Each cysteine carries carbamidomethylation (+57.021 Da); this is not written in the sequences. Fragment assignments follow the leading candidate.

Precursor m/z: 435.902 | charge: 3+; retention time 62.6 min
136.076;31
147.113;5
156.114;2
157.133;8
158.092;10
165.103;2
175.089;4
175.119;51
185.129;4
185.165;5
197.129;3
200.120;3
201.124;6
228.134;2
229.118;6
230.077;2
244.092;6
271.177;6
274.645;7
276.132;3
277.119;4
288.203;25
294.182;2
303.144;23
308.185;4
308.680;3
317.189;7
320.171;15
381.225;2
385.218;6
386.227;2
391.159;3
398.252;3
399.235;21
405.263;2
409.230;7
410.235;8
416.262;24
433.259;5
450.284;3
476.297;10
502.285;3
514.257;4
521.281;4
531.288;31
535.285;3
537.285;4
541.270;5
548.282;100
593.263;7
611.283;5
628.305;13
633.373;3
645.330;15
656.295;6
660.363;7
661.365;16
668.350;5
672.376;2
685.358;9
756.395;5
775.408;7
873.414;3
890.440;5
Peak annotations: 175.119 = y1 | 288.203 = y2 | 416.262 = y3 | 531.288 = y4 | 645.330 = y5 | 320.171 = b2 | 433.259 = b3 | 548.282 = b4 | 274.645 = b4²⁺ | 661.365 = b5 | 775.408 = b6 | 890.440 = b7 | 158.092 = y1-NH3 | 271.177 = y2-NH3 | 398.252 = y3-H2O | 399.235 = y3-NH3 | 200.120 = y3-NH3²⁺ | 514.257 = y4-NH3 | 628.305 = y5-NH3 | 303.144 = b2-NH3 | 873.414 = b7-NH3 | 405.263 = a3 | 633.373 = a5 | 201.124 = LD-CO internal | 228.134 = LN internal | 229.118 = LD internal | 230.077 = ND internal | 244.092 = DQ internal | 385.218 = RLD internal | 136.076 = immonium Y
Interpretation: YRLDLNDQLR, probability 99%
Mods: none
Formula: C56H92N18O18
Bonds covered: 8 of 9
Protein match: DNA-directed RNA polymerase subunit beta (rpoB, Q1LI20)
Protein positions: 962-971

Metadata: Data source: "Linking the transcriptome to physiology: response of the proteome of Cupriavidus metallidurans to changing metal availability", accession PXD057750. This sample is of Cupriavidus metallidurans CH34 origin. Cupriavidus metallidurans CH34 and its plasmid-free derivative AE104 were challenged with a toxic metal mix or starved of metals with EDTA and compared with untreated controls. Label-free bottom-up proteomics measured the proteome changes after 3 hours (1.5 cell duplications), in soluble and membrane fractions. Sample conditions: medium: Tris-buffered mineral salt medium with sodium gluconate. enzyme=trypsin. Spectra were acquired by HCD fragmentation; the instrument was Orbitrap Exploris 480.